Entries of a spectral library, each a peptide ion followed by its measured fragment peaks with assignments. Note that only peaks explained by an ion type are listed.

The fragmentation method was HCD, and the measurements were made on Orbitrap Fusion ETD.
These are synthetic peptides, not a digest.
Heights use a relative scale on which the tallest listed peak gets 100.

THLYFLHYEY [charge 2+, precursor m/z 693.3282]
110.071,51%(imm. H)  120.080,11%(imm. F)  136.076,24%(imm. Y)  211.119,11%(a2)  221.102,5%(b2-H2O)  223.155,6%(HL-CO internal)  239.113,100%(b2)  251.149,11%(HL internal)
293.113,29%(y2-H2O)  301.128,11%(HY internal)  334.186,5%(b3-H2O)  352.197,42%(b3)  398.217,5%(FLH internal)  412.162,5%(HYE-H2O internal)  414.212,5%(HLY internal)  424.223,7%(LYF internal)
430.173,6%(HYE internal)  456.738,46%(b7²⁺)  515.259,8%(b4)  538.274,12%(b8²⁺)  561.279,14%(HLYF internal)  602.788,19%(b9²⁺)  611.244,28%(y4)  634.334,5%(a5)
642.805,11%(y9²⁺)  662.330,16%(b5)  684.328,6%(prec-H2O²⁺)  724.337,16%(y5)  747.413,4%(a6)  757.399,5%(b6-H2O)  775.413,39%(b6)  853.383,13%(y6-H2O)
871.390,10%(y6)  884.479,7%(a7)  912.477,10%(b7)  1034.461,18%(y7)  1147.547,26%(y8)
Posterior probability: 0.99